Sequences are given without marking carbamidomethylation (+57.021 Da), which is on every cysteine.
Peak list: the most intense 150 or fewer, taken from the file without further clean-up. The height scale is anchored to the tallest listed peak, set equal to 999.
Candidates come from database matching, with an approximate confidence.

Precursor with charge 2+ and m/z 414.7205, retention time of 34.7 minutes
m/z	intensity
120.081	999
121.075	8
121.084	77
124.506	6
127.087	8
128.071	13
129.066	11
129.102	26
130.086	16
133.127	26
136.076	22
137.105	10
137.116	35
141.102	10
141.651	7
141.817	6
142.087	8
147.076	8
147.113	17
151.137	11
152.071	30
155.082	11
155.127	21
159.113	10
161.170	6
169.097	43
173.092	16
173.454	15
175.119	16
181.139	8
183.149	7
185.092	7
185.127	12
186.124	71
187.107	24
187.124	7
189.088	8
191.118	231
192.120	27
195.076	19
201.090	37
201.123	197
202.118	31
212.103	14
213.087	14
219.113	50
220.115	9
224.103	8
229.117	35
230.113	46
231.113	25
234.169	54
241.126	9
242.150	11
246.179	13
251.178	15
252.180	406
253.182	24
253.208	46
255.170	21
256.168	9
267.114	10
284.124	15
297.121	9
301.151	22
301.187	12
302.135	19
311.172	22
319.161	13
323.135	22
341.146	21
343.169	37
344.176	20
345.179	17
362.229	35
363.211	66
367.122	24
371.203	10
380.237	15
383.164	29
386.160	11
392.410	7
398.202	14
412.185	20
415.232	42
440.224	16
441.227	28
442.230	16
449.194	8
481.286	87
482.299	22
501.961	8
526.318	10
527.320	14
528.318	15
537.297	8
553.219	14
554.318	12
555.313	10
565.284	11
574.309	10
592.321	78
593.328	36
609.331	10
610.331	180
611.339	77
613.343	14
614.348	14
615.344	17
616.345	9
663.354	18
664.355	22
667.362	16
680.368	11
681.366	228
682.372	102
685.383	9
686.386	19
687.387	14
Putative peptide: FAETQPK(+8) 0.99
Formula: C31[13C]6H57N7[15N]2O12
Theoretical neutral mass: 827.4269 Da
Precursor error: -0.5 ppm
Explained intensity: 64%
Backbone bonds with an ion: 6 of 6
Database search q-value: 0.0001
Neutral mass: 827.426 Da
Residues the ladder does not order: none
Marked peaks:
imm(F) 120.081
y2 252.180
a2 191.118
y6 681.366
y5 610.331
y6 M+1 682.372
y4 481.286
y5-18 592.321
imm(F) M+1 121.084
y5 M+1 611.339
y3-17 363.211
y2-18 234.169
b2 219.113
TQ internal 230.113
y5-18 M+1 593.328
y1-18 137.116
y3-18 362.229
TQ-28 internal 202.118
a2 M+1 192.120
y2 M+1 253.182
y1 155.127
AET internal 302.135
y6-18 663.354
y3 380.237
AET-18 internal 284.124
TQ-18 internal 212.103
b2 M+1 220.115

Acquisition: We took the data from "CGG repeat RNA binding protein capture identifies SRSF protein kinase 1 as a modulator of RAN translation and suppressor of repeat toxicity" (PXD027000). Source organism: Homo sapiens. The study captures proteins bound to CGG repeat RNA inside cells to find regulators of repeat-associated non-AUG (RAN) translation in FXTAS. HEK293T cells were SILAC-labelled, with light cells expressing a PP7-tagged AUG-nLuc control RNA, medium cells a CGG100 repeat RNA and heavy cells a GGGGCC70 repeat RNA. Tagged RNAs were pulled down via FLAG-tagged PP7 coat protein under basal conditions or after thapsigargin-induced stress, in two independent experiments. The sample: strain: HEK293T; material: cells; extract: FLAG pull-down of PP7-tagged RNA. Proteins were cut into peptides with trypsin. Instrument: Orbitrap Fusion (fragmentation by HCD).